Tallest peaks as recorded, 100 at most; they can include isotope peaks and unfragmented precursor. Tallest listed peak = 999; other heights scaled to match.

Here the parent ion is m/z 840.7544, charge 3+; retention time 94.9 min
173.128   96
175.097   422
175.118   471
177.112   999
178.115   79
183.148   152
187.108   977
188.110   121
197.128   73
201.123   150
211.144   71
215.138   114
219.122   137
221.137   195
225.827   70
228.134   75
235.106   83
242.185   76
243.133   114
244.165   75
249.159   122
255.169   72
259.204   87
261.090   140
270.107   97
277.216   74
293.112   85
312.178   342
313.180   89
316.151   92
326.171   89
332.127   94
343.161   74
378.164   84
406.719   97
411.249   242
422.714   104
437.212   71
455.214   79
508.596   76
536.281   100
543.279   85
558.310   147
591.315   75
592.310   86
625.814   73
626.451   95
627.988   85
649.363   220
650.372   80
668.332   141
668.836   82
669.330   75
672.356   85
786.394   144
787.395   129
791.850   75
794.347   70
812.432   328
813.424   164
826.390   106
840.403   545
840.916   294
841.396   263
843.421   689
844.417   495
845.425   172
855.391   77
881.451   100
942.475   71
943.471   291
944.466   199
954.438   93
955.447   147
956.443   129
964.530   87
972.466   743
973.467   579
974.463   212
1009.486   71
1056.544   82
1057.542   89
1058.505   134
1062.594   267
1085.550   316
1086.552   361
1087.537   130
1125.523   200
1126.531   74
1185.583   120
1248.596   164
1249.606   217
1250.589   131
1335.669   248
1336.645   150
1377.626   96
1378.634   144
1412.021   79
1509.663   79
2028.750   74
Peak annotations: 881.451 [y(7)], 1125.523 [y(9) +DE], 1335.669 [y(11) +PI], 668.332 [y(11)^2], 437.212 [b(4)], 536.281 [b(5) +V], 649.363 [b(6) +I], 812.432 [b(7) +Y], 406.719 [b(7)^2], 943.471 [b(8) +M], 1056.544 [b(9) +I], 1185.583 [b(10) +E], 242.185 [y(2)-H2O], 1058.505 [b(18)-NH3^2], 650.372 [b(6) isotope], 668.836 [y(11)^2 isotope], 944.466 [b(8) isotope], 1057.542 [b(9) isotope], 1126.531 [y(9) isotope]
Match: HGLEVIYMIEPIDEYCVQQLK - 90%
Formula: C114H178N26O34S2 | Share of listed intensity explained: 16% | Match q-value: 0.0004 | Source protein: Heat shock protein HSP 90-alpha (HSP90AA1, P07900) | Location: 514-534

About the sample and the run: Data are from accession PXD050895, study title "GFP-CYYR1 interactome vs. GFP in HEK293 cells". Sample origin: Homo sapiens. Recorded for this sample: strain: HEK293; material: cell lysate; extract: GFP-Trap affinity pull-down. The sample was digested using trypsin. For these measurements the instrument was Q Exactive HF-X and fragmentation was done by HCD.